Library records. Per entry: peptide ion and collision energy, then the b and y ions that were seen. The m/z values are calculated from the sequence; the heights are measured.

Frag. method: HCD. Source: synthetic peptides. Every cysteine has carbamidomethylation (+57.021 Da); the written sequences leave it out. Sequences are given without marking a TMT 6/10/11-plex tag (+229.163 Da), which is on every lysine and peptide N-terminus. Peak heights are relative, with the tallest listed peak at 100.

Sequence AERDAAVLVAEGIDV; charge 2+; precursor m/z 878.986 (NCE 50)
118.086=16.9 "y1";233.113=20.3 "y2";301.207=57.7 "b1";430.250=42.4 "b2";471.764=72.9 "b7^2+";528.306=57.7 "b8^2+";577.840=22.0 "b9^2+";586.351=20.3 "b3";
701.378=42.4 "b4";815.451=47.5 "y8";843.452=59.4 "b6";914.519=100.0 "y9";942.521=52.6 "b7";1055.605=22.0 "b8"

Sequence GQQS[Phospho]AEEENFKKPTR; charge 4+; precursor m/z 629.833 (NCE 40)
175.119=100.0 "y1";276.167=5.0 "y2";287.192=19.0 "b1";365.742=13.0 "y4^2+";373.219=29.0 "y3";412.273=7.0 "y6^3+";415.250=45.0 "b2";450.287=27.0 "y7^3+";
493.301=35.0 "y8^3+";536.315=37.0 "y9^3+";543.309=33.0 "b3";579.330=18.0 "y10^3+";603.009=35.0 "y11^3+";617.905=9.0 "y6^2+";674.927=14.0 "y7^2+";739.448=25.0 "y8^2+";
803.969=26.0 "y9^2+";868.491=23.0 "y10^2+"

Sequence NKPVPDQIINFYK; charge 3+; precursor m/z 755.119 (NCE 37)
344.213=6.0 "b1";351.239=16.0 "b2^2+";376.276=26.0 "y1";399.766=6.0 "b3^2+";449.300=45.0 "b4^2+";497.826=1.0 "b5^2+";539.339=34.0 "y2";555.340=100.0 "b6^2+";
619.369=90.0 "b7^2+";675.911=35.0 "b8^2+";686.407=21.0 "y3";701.471=10.0 "b2";732.453=10.0 "b9^2+";789.474=9.0 "b10^2+";798.524=2.0 "b3";800.450=36.0 "y4";
863.009=2.0 "b11^2+";897.592=11.0 "b4";913.534=20.0 "y5";1026.619=4.0 "y6";1109.672=5.0 "b6";1154.677=4.0 "y7";1237.730=4.0 "b7";1350.815=2.0 "b8";
1366.757=5.0 "y9"

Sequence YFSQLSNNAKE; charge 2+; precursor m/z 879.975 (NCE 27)
393.234=46.0 "b1";505.318=20.0 "y2";540.302=33.0 "b2";576.355=16.0 "y3";627.334=20.0 "b3";690.398=14.0 "y4";755.393=44.0 "b4";804.441=26.0 "y5";
806.448=100.0 "b10^2+";868.477=57.0 "b5";891.473=72.0 "y6";955.509=18.0 "b6";1004.557=34.0 "y7";1069.552=10.0 "b7";1132.616=17.0 "y8";1183.594=13.0 "b8";
1219.648=42.0 "y9";1254.632=15.0 "b9";1366.716=45.0 "y10"

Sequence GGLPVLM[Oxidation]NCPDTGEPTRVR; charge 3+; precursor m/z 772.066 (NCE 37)
175.119=26.0 "y1";215.648=2.0 "y3^2+";274.187=5.0 "y2";287.192=3.0 "b1";314.698=33.0 "y5^2+";344.213=12.0 "b2";407.730=8.0 "y7^2+";457.297=69.0 "b3";
458.254=100.0 "y8^2+";531.336=2.0 "y4";554.350=6.0 "b4";564.294=13.0 "y10^2+";628.389=11.0 "y5";644.309=6.0 "y11^2+";653.418=74.0 "b5";701.331=5.0 "y12^2+";
766.502=28.0 "b6";814.453=3.0 "y7";913.538=3.0 "b7";915.501=10.0 "y8";1014.504=3.0 "y18^2+";1030.528=2.0 "y9";1127.580=7.0 "y10"

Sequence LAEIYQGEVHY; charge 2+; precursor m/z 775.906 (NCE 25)
182.081=1.0 "y1";319.140=100.0 "y2";343.254=9.0 "b1";414.291=5.0 "b2";418.208=19.0 "y3";543.334=10.0 "b3";547.251=1.0 "y4";604.273=6.0 "y5";
656.418=15.0 "b4";685.369=85.0 "b10^2+";732.331=2.0 "y6";819.481=12.0 "b5";895.394=3.0 "y7";947.540=11.0 "b6";1004.561=4.0 "b7";1008.479=2.0 "y8";
1133.604=33.0 "b8";1137.521=2.0 "y9";1208.558=2.0 "y10";1232.672=43.0 "b9"

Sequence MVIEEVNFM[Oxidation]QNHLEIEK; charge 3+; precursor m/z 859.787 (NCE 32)
361.211=28.0 "b1";376.276=55.0 "y1";460.279=30.0 "b2";499.298=28.0 "y6^2+";505.318=43.0 "y2";556.319=9.0 "y7^2+";573.363=22.0 "b3";618.402=55.0 "y3";
620.348=6.0 "y8^2+";693.866=5.0 "y9^2+";702.406=23.0 "b4";747.445=100.0 "y4";767.400=6.0 "y10^2+";824.422=5.0 "y11^2+";831.448=51.0 "b5";873.956=10.0 "y12^2+";
915.958=8.0 "b13^2+";930.517=33.0 "b6";938.477=1.0 "y13^2+";980.479=12.0 "b14^2+";997.588=25.0 "y6";1002.999=2.0 "y14^2+";1037.021=4.0 "b15^2+";1044.560=35.0 "b7";
1059.541=3.0 "y15^2+";1101.542=10.0 "b16^2+";1109.075=3.0 "y16^2+";1111.631=13.0 "y7";1191.628=18.0 "b8";1239.689=6.0 "y8";1338.663=4.0 "b9";1386.725=8.0 "y9";
1466.722=2.0 "b10";1580.765=3.0 "b11"

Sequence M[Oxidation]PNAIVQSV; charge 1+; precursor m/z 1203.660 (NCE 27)
333.177=2.0 "y3";377.206=78.0 "b1";432.245=2.0 "y4";474.258=2.0 "b2";545.329=1.0 "y5";588.301=13.0 "b3";659.338=40.0 "b4";772.422=100.0 "b5";
827.462=71.0 "y8";871.491=87.0 "b6";999.549=51.0 "b7";1086.582=25.0 "b8"

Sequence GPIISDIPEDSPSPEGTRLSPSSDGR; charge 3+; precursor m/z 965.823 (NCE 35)
175.119=5.0 "y1";232.140=71.0 "y2";287.192=11.0 "b1";347.167=1.0 "y3";384.244=2.0 "b2";497.328=17.0 "b3";566.789=17.0 "y11^2+";610.413=14.0 "b4";
618.284=7.0 "y6";679.837=4.0 "y13^2+";697.445=4.0 "b5";705.316=6.0 "y7";723.353=2.0 "y14^2+";771.879=7.0 "y15^2+";812.472=72.0 "b6";815.395=100.0 "y16^2+";
818.400=4.0 "y8";872.908=7.0 "y17^2+";925.556=29.0 "b7";985.956=16.0 "y19^2+";1039.534=2.0 "b18^2+";1042.498=44.0 "y20^2+";1100.012=3.0 "y21^2+";1132.571=2.0 "y11";
1139.592=2.0 "b20^2+";1143.528=11.0 "y22^2+";1151.651=5.0 "b9";1200.070=5.0 "y23^2+";1256.612=1.0 "y24^2+";1266.678=34.0 "b10";1305.138=7.0 "y25^2+";1332.664=30.0 "b24^2+";
1353.710=5.0 "b11";1361.174=4.0 "b25^2+";1537.795=2.0 "b13";1629.783=2.0 "y16"

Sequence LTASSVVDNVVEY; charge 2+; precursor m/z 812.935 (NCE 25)
182.081=11.1 "y1";311.124=16.7 "y2";343.254=5.6 "b1";410.192=22.2 "y3";515.339=11.1 "b3";602.371=11.1 "b4";689.403=22.2 "b5";788.472=100.0 "b6";
887.540=55.5 "b7";1002.567=38.9 "b8";1116.610=44.4 "b9";1215.678=44.4 "b10";1314.747=22.2 "b11"

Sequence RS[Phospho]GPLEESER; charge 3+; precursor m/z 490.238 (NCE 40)
175.119=100.0 "y1";193.639=47.0 "b1^2+";277.138=34.0 "b2^2+";304.162=7.0 "y2";305.649=7.0 "b3^2+";354.176=5.0 "b4^2+";386.271=5.0 "b1";391.194=47.0 "y3";
410.718=8.0 "b5^2+";430.211=6.0 "y7^2+";475.239=17.0 "b6^2+";520.236=54.0 "y4";539.760=9.0 "b7^2+";583.276=4.0 "b8^2+";647.798=3.0 "b9^2+";649.279=73.0 "y5";
762.363=26.0 "y6";859.416=20.0 "y7";916.437=26.0 "y8"

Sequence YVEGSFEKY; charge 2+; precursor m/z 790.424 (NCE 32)
393.234=100.0 "b1";492.302=54.0 "b2";539.339=54.0 "y2";621.345=66.0 "b3";668.382=24.0 "y3";678.366=21.0 "b4";699.887=59.0 "b8^2+";765.398=32.0 "b5";
815.450=24.0 "y4";902.482=18.0 "y5";912.466=18.0 "b6";959.504=66.0 "y6";1041.509=40.0 "b7";1088.546=57.0 "y7";1187.615=64.0 "y8"

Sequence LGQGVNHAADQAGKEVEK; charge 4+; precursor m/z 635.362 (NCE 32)
343.254=2.0 "b1";376.276=4.0 "y1";468.267=50.0 "b7^2+";503.785=41.0 "b8^2+";505.318=5.0 "y2";528.334=3.0 "b3";539.304=17.0 "b9^2+";545.847=2.0 "y5^2+";
574.358=19.0 "y6^2+";580.993=19.0 "y12^3+";585.356=11.0 "b4";596.817=19.0 "b10^2+";602.672=4.0 "b14^3+";604.387=4.0 "y3";609.877=19.0 "y7^2+";619.007=9.0 "y13^3+";
645.686=4.0 "b15^3+";660.847=9.0 "b11^2+";673.906=32.0 "y8^2+";678.709=3.0 "b16^3+";684.424=14.0 "b5";696.365=7.0 "b12^2+";721.723=2.0 "b17^3+";731.419=35.0 "y9^2+";
732.731=3.0 "y17^3+";733.429=4.0 "y4";766.938=100.0 "y10^2+";798.467=36.0 "b6";802.456=63.0 "y11^2+";870.986=8.0 "y12^2+";928.007=5.0 "y13^2+";935.526=2.0 "b7"